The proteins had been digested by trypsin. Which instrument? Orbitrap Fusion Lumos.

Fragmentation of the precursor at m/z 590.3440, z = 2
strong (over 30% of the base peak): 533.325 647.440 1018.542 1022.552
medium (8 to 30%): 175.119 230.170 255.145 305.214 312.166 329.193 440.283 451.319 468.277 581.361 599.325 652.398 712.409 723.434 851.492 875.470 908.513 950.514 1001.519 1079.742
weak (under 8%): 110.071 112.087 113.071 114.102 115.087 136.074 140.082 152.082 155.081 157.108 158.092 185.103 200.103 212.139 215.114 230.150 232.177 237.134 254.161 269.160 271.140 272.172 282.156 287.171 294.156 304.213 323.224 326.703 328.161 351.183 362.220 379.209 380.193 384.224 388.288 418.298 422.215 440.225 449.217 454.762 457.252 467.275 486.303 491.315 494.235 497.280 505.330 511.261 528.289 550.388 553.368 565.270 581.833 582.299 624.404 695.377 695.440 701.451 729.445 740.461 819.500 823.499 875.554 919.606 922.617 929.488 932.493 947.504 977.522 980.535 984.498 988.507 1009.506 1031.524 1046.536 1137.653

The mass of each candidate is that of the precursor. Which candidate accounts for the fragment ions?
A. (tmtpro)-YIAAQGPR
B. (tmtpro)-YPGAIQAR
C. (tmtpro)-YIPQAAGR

A, sequence (tmtpro)-YIAAQGPR. The b and y ion matches total 13 for A, 3 for B and 5 for C.

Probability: 99%
Fragment assignments: 112.09 = imm. R-17; 136.07 = imm. Y; 157.11 = y1-18; 158.09 = y1-17; 175.12 = y1; 254.16 = y2-18; 255.15 = y2-17; 271.14 = internal AAQ; 272.17 = y2; 305.21 = tag ion; 312.17 = y3-17; 328.16 = internal AAQG; 329.19 = y3; 384.22 = internal IAAQ; 440.23 = y4-17; 440.28 = a1; 457.25 = y4; 468.28 = b1; 511.26 = y5-17; 528.29 = y5; 553.37 = a2; 581.36 = b2; 581.83 = prec-17^2; 582.30 = y6-17; 599.33 = y6; 624.40 = a3; 652.40 = b3; 695.38 = y7-17; 695.44 = a4; 712.41 = y7; 723.43 = b4; 823.50 = a5; 851.49 = b5; 908.51 = b6